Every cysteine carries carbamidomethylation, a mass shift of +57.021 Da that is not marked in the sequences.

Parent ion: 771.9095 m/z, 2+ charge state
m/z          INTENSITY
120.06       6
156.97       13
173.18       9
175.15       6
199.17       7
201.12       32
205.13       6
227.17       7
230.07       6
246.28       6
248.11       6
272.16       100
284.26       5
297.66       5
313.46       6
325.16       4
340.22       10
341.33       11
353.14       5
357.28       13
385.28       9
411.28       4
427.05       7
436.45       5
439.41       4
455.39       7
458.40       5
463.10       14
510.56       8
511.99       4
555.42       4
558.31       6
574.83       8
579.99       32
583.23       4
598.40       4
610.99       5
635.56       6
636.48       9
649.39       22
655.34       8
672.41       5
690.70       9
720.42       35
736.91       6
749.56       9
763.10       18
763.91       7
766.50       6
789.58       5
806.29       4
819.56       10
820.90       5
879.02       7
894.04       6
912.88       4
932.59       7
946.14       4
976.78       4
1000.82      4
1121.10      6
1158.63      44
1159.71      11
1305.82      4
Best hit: SLALPELVAWCGAR
Estimated confidence: almost certain
Elemental formula: C69H111N19O19S
Monoisotopic mass: 1541.8024 Da
Mass error: +1.3 ppm
Explained intensity: 57%
Bond coverage: 10 of 13
Organism: Methylorubrum extorquens
Precursor neutral mass: 1541.804 Da
Residues whose order the peaks leave open: S1-L2, P5-E6, C11-G12
Interpreted peaks:
ion	m/z
a2+	173.18
y1+	175.15
b2+	201.12
y2+	246.28
b3+	272.16
a4+	357.28
b4+	385.28
y4+	463.10
y10++	579.99
y11++	636.48
y5+	649.39
y6+	720.42
prec-H2O++	763.10
y7+	819.56
y8+	932.59
y10+	1158.63
y10+ M+1	1159.71

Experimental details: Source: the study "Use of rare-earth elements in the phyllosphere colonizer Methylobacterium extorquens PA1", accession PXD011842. The sample analysed here came from Methylorubrum extorquens PA1. The sample: strain: PA1; material: bacterial cells. Protease used: trypsin. The spectra come from Orbitrap Fusion, and fragmentation was by HCD. Fragment m/z values are accurate only to about 0.5.